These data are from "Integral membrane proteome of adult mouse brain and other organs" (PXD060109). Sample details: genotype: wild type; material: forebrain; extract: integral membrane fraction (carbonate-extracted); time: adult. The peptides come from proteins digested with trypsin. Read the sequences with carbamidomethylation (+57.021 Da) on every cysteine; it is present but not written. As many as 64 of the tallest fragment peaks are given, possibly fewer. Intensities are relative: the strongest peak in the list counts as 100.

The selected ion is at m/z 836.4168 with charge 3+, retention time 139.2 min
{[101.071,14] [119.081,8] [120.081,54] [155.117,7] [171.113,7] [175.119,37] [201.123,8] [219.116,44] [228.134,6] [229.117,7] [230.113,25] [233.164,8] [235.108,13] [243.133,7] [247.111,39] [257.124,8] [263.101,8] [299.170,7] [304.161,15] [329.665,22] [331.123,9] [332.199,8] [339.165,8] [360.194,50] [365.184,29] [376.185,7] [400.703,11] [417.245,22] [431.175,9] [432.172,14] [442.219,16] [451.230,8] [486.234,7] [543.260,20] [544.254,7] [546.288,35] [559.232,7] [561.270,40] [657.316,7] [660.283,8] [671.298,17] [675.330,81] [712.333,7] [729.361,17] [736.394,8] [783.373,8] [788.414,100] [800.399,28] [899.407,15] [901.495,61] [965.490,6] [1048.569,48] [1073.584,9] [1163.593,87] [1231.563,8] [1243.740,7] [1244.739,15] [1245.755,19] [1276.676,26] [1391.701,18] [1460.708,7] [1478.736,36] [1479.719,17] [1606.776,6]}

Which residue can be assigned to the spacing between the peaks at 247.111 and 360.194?
With a residue mass of 113.084, leucine or isoleucine (L/I) matches the gap of 113.083.

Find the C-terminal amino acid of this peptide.
Arginine, symbol R.

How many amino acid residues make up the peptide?
22 residues in total.

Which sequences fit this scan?
M(ox)VISNPAATQSDIDFLIEEIER (high)

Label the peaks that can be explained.
175.119 is y1, 304.161 is y2, 417.245 is y3, 546.288 is y4, 675.330 is y5, 788.414 is y6, 901.495 is y7, 1048.569 is y8, 1163.593 is y9, 1276.676 is y10, 1391.701 is y11, 1478.736 is y12, 247.111 is b2, 360.194 is b3, 561.270 is b5, 729.361 is b7, 800.399 is b8, 1231.563 is b12, 657.316 is y5-18, 543.260 is b5-18, 712.333 is b7-17, 736.394 is b8-64, 783.373 is b8-17, 219.116 is a2, 332.199 is a3, 201.123 is int. IS, 229.117 is int. DI, 230.113 is int. TQ, 235.108 is int. DF-28, 243.133 is int. IE, 263.101 is int. DF, 331.123 is int. QSD, 376.185 is int. IDF, 431.175 is int. SDID, 432.172 is int. TQSD, 101.071 is Q immonium, 120.081 is F immonium